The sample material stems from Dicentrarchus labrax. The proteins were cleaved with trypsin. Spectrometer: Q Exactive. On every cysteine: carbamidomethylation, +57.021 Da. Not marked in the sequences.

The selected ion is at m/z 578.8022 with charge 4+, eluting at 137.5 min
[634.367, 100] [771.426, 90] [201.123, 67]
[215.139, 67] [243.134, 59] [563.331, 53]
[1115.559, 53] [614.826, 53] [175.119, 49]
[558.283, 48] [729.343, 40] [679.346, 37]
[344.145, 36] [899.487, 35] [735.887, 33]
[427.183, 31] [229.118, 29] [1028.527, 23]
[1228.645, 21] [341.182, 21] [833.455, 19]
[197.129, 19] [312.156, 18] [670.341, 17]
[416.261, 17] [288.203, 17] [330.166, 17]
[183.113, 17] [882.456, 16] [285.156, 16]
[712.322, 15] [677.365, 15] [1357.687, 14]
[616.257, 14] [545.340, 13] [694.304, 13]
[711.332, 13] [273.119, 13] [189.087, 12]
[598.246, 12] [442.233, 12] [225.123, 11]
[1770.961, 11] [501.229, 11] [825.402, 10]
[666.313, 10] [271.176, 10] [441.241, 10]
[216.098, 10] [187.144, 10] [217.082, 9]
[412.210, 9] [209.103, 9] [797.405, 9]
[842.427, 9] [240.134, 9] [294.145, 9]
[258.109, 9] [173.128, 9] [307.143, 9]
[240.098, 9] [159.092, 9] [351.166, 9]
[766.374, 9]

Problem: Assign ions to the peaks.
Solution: 175.119 is y1 | 288.203 is y2 | 416.261 is y3 | 563.331 is y4 | 634.367 is y5 | 771.426 is y6 | 899.487 is y7 | 1028.527 is y8 | 1115.559 is y9 | 1228.645 is y10 | 614.826 is y10^2 | 1357.687 is y11 | 679.346 is y11^2 | 735.887 is y12^2 | 229.118 is b2 | 344.145 is b3 | 729.343 is b7 | 842.427 is b8 | 271.176 is y2-NH3 | 882.456 is y7-NH3 | 670.341 is y11-H2O^2 | 711.332 is b7-H2O | 712.322 is b7-NH3 | 825.402 is b8-NH3 | 201.123 is a2 | 187.144 is int. LT-CO | 189.087 is int. SE-CO | 197.129 is int. LT-H2O | 209.103 is int. HA | 215.139 is int. LT | 216.098 is int. TN | 217.082 is int. SE | 225.123 is int. LE-H2O | 240.098 is int. EQ-H2O | 243.134 is int. LE | 258.109 is int. EQ | 273.119 is int. TNG | 285.156 is int. NGL | 312.156 is int. DLT-H2O | 330.166 is int. DLT

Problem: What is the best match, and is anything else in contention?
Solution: IDDLTNGLLELSEQHAFQLR 98%

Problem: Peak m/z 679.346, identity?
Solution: m/z 679.346: y11^2, the last 11 residues (ELSEQHAFQLR), charge 2+.